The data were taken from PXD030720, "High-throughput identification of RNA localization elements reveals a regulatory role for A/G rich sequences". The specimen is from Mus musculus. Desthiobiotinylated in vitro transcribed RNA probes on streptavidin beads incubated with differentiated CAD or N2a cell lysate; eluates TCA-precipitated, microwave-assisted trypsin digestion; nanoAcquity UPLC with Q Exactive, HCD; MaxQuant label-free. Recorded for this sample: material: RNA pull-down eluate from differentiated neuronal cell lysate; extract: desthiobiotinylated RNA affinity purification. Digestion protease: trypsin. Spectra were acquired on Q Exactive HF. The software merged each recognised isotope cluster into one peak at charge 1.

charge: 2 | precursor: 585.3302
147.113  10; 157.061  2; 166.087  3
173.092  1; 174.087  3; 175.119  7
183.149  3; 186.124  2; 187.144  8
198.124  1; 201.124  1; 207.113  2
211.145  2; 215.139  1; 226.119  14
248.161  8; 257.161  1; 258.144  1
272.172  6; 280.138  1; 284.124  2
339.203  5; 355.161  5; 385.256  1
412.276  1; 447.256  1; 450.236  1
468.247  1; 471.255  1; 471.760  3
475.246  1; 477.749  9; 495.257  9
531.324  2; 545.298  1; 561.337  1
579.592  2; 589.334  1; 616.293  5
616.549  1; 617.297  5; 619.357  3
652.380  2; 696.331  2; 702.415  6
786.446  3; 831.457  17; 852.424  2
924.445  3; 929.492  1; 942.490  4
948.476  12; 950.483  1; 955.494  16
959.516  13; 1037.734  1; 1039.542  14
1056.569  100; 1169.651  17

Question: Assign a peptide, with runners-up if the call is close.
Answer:
#1 IPQELNNITK 0.99

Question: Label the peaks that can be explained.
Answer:
147.11  y1
183.15  a2
187.14  internal IT-CO
198.12  internal PQ-CO
211.15  b2
215.14  internal IT
226.12  internal PQ
248.16  y2
339.20  b3
355.16  internal PQE
450.24  b4-H2O
468.25  b4
471.26  y8-H2O²⁺
589.33  y5
696.33  internal PQELNN
702.42  y6
831.46  y7
942.49  y8-NH3
959.52  y8
1039.54  y9-NH3
1056.57  y9
1169.65  precursor

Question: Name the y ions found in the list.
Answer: y1, y2, y5, y6, y7, y8 and y9.